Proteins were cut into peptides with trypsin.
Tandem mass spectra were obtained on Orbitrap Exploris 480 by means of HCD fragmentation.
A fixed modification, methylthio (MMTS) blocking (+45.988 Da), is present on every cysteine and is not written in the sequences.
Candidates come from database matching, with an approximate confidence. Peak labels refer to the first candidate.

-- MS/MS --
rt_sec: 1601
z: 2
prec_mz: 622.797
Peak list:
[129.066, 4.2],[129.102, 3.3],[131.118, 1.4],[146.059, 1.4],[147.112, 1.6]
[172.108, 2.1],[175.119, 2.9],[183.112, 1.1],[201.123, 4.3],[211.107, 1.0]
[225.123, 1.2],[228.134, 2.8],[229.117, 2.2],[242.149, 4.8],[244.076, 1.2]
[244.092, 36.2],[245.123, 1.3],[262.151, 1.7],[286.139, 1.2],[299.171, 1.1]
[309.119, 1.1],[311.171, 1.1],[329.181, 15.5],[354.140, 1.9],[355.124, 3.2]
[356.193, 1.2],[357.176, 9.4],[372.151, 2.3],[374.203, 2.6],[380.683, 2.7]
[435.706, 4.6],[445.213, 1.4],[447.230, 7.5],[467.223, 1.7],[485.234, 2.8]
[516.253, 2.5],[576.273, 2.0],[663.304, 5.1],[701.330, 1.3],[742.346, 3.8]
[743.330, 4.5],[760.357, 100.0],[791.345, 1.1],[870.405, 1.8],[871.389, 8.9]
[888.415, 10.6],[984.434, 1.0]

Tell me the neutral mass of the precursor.
1243.579 Da, obtained as 2 × (m/z − 1.00728).

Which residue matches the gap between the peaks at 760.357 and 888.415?
The residue matching the gap of 128.058 is glutamine (Q), residue mass 128.059.

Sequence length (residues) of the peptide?
12 amino acid residues.

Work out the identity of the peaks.
m/z 175.119: y1 +R
m/z 262.151: y2 +S
m/z 447.230: y4 +GQ
m/z 576.273: y5 +E
m/z 663.304: y6 +S
m/z 760.357: y7 +P
m/z 380.683: y7 2+
m/z 888.415: y8 +Q
m/z 129.066: b2 +AG
m/z 244.092: b3 +D
m/z 357.176: b4 +L
m/z 485.234: b5 +Q
m/z 245.123: y2-NH3
m/z 742.346: y7-H2O
m/z 743.330: y7-NH3
m/z 870.405: y8-H2O
m/z 871.389: y8-NH3
m/z 435.706: y8-H2O 2+
m/z 467.223: b5-H2O
m/z 329.181: a4
m/z 201.123: internal-DL-CO
m/z 229.117: internal-DL
m/z 242.149: internal-LQ
m/z 286.139: internal-GDL

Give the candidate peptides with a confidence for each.
AGDLQPSEGQSR [0.99]

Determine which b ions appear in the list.
b2, b3, b4 and b5.

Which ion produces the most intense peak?
The peak at m/z 760.357 is the ion y7, which here means the last 7 residues (PSEGQSR), charge 1+.